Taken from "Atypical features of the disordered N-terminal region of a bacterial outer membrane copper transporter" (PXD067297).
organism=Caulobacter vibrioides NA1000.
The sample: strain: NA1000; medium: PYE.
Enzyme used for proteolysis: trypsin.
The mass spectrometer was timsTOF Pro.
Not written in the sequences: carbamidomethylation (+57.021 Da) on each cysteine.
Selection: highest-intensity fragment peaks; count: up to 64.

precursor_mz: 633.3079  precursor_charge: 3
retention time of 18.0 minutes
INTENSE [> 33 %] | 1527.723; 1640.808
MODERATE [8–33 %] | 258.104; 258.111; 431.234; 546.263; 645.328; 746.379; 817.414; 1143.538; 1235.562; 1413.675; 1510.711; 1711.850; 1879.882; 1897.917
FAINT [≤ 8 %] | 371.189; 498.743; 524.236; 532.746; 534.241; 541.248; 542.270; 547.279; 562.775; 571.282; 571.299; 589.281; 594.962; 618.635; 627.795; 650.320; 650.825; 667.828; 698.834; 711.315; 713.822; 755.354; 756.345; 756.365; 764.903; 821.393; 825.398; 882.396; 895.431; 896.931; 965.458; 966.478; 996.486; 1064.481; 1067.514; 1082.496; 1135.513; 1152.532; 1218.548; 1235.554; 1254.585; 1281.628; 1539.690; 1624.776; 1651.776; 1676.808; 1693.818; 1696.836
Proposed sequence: DAALNNRPNDATVDAQGR 0.99
Mods: none
Precursor error: -1.0 ppm
Matched intensity: 74%
From protein: D-xylonolactone lactonase (xylC, Q9A9Z1)
Species: Caulobacter vibrioides
Neutral mass: 1896.902 Da
Cleavage: one end was not made by the enzyme
Marked peaks:
1527.723 → y14
1640.808 → y15
1711.850 → y16
546.263 → y5
1413.675 → y13
746.379 → y7
645.328 → y6
1235.562 → b12-H2O
431.234 → y4
1510.711 → y14-NH3
1143.538 → y11
1897.917 → precursor
817.414 → y8
258.111 → b3
1693.818 → y16-H2O
650.825 → y12++ isotope
650.320 → y12++
541.248 → b10++
1152.532 → b11
571.282 → y16+++
1135.513 → b11-NH3
1281.628 → y12-H2O
1064.481 → b10-NH3
667.828 → b13-H2O++
594.962 → y17+++
966.478 → b9
755.354 → y14-H2O++
532.746 → b10-NH3++
371.189 → b4
698.834 → y13-NH3++